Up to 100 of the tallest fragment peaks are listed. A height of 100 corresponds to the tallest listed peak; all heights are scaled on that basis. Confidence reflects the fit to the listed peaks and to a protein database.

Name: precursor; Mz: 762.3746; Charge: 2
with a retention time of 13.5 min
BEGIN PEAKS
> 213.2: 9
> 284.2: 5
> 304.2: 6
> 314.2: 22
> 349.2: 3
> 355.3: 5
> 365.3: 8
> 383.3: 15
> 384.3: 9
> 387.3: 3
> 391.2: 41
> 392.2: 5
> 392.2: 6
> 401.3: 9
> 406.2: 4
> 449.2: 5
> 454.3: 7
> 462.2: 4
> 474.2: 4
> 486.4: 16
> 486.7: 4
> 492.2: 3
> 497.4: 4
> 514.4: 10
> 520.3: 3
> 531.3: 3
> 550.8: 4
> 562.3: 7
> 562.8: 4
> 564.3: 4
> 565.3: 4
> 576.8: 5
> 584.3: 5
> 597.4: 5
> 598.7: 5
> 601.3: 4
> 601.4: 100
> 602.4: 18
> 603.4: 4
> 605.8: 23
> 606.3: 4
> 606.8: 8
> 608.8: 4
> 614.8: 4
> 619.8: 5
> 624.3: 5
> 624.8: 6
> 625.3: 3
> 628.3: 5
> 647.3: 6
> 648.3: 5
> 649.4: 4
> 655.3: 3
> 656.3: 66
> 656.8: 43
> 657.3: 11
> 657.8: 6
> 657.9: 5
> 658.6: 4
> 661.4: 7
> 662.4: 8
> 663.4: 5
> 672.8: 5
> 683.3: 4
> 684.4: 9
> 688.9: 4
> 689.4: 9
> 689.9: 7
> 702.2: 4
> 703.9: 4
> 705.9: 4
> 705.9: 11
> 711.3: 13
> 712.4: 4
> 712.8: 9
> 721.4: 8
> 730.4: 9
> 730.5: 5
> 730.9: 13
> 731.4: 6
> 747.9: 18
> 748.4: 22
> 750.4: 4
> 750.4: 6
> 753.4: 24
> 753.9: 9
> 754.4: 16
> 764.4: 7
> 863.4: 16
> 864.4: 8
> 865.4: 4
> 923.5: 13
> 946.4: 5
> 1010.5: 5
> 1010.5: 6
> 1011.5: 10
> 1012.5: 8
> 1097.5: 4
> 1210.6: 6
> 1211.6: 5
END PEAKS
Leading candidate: LVTSIM[Oxidation]DM[Oxidation]PISRE (prob. 99%)
Mods: oxidation on M6 and oxidation on M8
Chemical formula: C63H110N16O23S2
Precursor mass error: -1.6 ppm
Matched intensity: 50%
Organism: Saccharomyces cerevisiae
Explained peaks:
  601.4 y5
  656.3 y11++
  391.2 y3
  753.4 prec-H2O++
  605.8 y10++
  748.4 y6
  314.2 b3
  602.4 y5 isotope
  486.4 a5
  863.4 y7
  383.3 b4-H2O
  923.5 b8
  705.9 y12++
  514.4 b5
  401.3 b4
  730.4 y6-H2O
  213.2 b2
  864.4 y7 isotope
  661.4 b6
  304.2 y2
  1010.5 y8
  1210.6 y10
  392.2 y3 isotope
  584.3 y5-NH3
  1211.6 y10 isotope

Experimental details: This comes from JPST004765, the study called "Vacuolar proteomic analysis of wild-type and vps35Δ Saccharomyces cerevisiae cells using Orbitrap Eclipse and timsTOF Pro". The analysed material came from Saccharomyces cerevisiae. Conditions of this sample: strain: BY4741; material: isolated vacuoles; genotype: wild type; time: stationary phase. The peptides come from proteins digested with trypsin. Fragments were measured at unit resolution, so match them within 0.5 m/z.